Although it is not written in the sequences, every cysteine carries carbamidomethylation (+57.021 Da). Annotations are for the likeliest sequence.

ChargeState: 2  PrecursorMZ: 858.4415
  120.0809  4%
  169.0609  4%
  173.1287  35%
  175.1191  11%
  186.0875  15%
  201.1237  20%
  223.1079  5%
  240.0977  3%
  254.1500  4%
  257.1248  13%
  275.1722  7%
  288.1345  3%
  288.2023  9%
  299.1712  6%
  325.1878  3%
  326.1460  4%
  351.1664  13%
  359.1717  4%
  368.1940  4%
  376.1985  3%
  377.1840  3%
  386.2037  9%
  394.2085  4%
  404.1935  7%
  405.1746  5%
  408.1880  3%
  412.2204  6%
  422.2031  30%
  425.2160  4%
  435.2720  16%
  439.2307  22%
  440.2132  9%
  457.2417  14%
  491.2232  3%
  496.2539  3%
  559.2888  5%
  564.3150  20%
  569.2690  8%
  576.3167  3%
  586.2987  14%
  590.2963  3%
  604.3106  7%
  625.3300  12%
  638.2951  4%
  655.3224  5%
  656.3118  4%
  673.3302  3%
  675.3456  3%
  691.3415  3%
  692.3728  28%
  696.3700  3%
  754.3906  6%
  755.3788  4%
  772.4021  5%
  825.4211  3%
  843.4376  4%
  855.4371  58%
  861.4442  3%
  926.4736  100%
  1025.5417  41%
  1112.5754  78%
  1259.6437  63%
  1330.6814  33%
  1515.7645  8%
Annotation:
- 175.1191: y(1)
- 288.2023: y(2)
- 435.2720: y(3)
- 564.3150: y(4)
- 692.3728: y(5)
- 855.4371: y(6)
- 926.4736: y(7)
- 1025.5417: y(8)
- 1112.5754: y(9)
- 1259.6437: y(10)
- 1330.6814: y(11)
- 1515.7645: y(13)
- 201.1237: b(2)
- 386.2037: b(4)
- 457.2417: b(5)
- 604.3106: b(6)
- 691.3415: b(7)
- 861.4442: b(9)
- 675.3456: y(5)-NH3
- 368.1940: b(4)-H2O
- 439.2307: b(5)-H2O
- 440.2132: b(5)-NH3
- 586.2987: b(6)-H2O
- 673.3302: b(7)-H2O
- 772.4021: b(8)-H2O
- 843.4376: b(9)-H2O
- 173.1287: a(2)
- 576.3167: a(6)
- 186.0875: GQ internal
- 257.1248: GQA internal
- 299.1712: IGQ internal
- 404.1935: GQAF internal
- 405.1746: QEF internal
- 120.0809: imm. F
Peptide: SIGQAFSVAYQEFLR [0.99]
Modified residues: none | Chemical formula: C79H118N20O23 | Error: +0.3 ppm | Share of listed intensity explained: 80% | Residues the ladder does not order: S1-I2, G3-Q4

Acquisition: The sample under study is from Homo sapiens. Fragmentation was carried out by HCD.